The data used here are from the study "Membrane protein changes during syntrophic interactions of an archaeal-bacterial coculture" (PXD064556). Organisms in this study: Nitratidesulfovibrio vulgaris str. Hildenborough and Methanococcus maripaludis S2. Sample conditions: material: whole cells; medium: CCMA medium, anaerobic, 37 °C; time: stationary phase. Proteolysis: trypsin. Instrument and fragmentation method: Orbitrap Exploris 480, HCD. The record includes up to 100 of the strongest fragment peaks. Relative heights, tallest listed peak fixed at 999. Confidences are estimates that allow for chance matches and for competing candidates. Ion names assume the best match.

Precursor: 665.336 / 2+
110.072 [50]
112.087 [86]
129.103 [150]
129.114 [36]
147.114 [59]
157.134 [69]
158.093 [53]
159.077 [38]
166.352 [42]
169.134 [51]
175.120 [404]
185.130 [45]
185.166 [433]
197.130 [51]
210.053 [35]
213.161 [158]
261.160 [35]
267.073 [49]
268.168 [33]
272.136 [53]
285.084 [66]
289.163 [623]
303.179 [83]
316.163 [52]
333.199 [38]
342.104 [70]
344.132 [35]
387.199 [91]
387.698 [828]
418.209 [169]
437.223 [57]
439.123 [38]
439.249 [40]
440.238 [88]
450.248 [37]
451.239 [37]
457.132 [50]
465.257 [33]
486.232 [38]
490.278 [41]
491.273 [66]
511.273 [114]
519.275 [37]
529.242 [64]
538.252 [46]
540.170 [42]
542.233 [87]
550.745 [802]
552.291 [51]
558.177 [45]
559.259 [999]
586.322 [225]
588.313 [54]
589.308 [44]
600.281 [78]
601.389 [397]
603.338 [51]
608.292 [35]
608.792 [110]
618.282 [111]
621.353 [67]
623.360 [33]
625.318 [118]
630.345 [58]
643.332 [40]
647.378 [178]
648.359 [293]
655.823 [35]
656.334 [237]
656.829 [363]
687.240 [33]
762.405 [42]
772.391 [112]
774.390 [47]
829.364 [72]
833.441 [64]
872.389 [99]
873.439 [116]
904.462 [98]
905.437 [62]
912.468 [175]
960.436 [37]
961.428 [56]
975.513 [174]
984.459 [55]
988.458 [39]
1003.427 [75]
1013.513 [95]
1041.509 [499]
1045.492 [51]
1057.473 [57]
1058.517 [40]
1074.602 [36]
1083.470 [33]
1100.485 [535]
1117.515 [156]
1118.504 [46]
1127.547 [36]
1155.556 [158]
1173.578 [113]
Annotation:
175.12  y1 +R
289.16  y2 +N
418.21  y3 +E
618.28  y5 +AE
774.39  y6 +R
387.70  y6(2+)
1117.52  y9 +PMD
559.26  y9(2+)
608.79  y10(2+) +V
213.16  b2 +IV
912.47  b8
1041.51  b9 +E
1155.56  b10 +N
158.09  y1-NH3
272.14  y2-NH3
529.24  y4-H2O
600.28  y5-H2O
872.39  y7-NH3
1003.43  y8-NH3
1100.49  y9-NH3
550.75  y9-NH3(2+)
185.17  a2
1013.51  a9
656.33  parent-H2O(2+)
656.83  parent-NH3(2+)
169.13  int. VP-CO
197.13  int. VP
344.13  int. PMD
486.23  int. RAEE
112.09  imm(R-NH3)
129.11  imm(R)
Call: IVPMDRAEENR
Match confidence: firm
Elemental formula: C54H92N18O19S; Intensity explained: 61%; Bond coverage: 7 of 10; Species: Nitratidesulfovibrio vulgaris; Order not fixed by the main ion series: P3-D5, A7-E8